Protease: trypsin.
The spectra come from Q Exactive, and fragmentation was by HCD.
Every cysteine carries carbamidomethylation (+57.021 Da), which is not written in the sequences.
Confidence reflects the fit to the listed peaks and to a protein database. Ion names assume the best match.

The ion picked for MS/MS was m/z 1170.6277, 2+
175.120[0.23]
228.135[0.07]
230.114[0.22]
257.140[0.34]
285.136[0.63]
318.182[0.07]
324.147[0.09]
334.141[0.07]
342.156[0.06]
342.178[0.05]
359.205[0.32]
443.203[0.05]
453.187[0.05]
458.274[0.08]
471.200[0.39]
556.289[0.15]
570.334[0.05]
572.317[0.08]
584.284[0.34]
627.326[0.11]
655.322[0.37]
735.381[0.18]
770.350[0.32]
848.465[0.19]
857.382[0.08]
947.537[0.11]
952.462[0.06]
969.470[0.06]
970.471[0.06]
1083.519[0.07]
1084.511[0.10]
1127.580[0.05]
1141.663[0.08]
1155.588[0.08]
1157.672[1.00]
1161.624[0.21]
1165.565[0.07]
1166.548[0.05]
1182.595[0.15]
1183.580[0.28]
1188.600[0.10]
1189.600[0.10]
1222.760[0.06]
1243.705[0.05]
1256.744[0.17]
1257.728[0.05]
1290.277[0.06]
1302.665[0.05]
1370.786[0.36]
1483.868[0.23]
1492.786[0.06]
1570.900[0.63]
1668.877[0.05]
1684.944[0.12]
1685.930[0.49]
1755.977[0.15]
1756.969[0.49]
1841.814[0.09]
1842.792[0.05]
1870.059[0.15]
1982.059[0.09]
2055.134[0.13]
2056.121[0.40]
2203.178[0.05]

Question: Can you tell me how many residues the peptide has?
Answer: 21 residues.

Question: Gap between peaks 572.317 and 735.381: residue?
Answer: Gap: 163.064 | Match: tyrosine (Y) | Residue mass: 163.063

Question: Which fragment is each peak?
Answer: 175.120 y1+ | 359.205 y3+ | 458.274 y4+ | 572.317 y5+ | 735.381 y6+ | 848.465 y7+ | 947.537 y8+ | 1157.672 y10+ | 1256.744 y11+ | 1370.786 y12+ | 1483.868 y13+ | 1570.900 y14+ | 1685.930 y15+ | 1756.969 y16+ | 1870.059 y17+ | 2056.121 y19+ | 2203.178 y20+ | 285.136 b2+ | 342.156 b3+ | 471.200 b4+ | 584.284 b5+ | 655.322 b6+ | 770.350 b7+ | 857.382 b8+ | 970.471 b9+ | 1084.511 b10+ | 1183.580 b11+ | 1492.786 b14+ | 1982.059 b18+ | 342.178 y3-NH3+ | 570.334 y10-H2O++ | 324.147 b3-H2O+ | 453.187 b4-H2O+ | 952.462 b9-H2O+ | 1165.565 b11-H2O+ | 1166.548 b11-NH3+ | 257.140 a2+ | 443.203 a4+ | 556.289 a5+ | 627.326 a6+ | 1155.588 a11+ | 1161.624 p-H2O++ | 228.135 int IN | 334.141 int FGE

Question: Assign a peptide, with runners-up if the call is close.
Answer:
  HFGEIAN(deam)SINVPIVLYNVPSR: 0.99

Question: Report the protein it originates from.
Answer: 4-hydroxy-tetrahydrodipicolinate synthase (dapA, Q6LZP8), residues 116 to 136.

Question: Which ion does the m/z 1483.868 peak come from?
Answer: Ion y13+ is the peak at m/z 1483.868: the last 13 residues (INVPIVLYNVPSR), charge 1+.